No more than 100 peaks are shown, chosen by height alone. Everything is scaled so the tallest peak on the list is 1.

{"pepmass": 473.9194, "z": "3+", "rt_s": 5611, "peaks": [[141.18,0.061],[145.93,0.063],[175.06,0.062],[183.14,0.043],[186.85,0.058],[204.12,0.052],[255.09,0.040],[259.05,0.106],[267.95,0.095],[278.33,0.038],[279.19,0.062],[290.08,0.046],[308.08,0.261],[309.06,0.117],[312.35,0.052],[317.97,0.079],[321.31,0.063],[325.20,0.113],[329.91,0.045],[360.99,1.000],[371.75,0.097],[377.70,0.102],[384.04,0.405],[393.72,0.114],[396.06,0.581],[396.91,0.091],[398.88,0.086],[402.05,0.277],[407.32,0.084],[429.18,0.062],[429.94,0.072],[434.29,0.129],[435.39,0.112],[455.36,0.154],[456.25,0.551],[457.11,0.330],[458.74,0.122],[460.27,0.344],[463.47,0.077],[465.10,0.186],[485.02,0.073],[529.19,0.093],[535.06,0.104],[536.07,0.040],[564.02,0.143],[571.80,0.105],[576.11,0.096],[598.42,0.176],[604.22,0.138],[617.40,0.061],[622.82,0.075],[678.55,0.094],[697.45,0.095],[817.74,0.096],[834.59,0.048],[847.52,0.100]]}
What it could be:
- EGR[+6.0201]WVIYNDQK[+6.0201]: 40%
Observed mass: 1418.736 Da
Peak labels:
y2++: 141.18
b3++: 175.06
b5++: 317.97
a3: 321.31
y6++: 393.72
y3: 396.06
y3 M+1: 396.91
b7++: 456.25

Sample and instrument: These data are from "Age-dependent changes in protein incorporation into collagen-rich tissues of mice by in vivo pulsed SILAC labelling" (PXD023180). The analysed material came from Mus musculus. The sample: treatment: pulsed SILAC heavy lysine diet. Protease used: trypsin. These are CID spectra. Fragment tolerance: 0.5 m/z.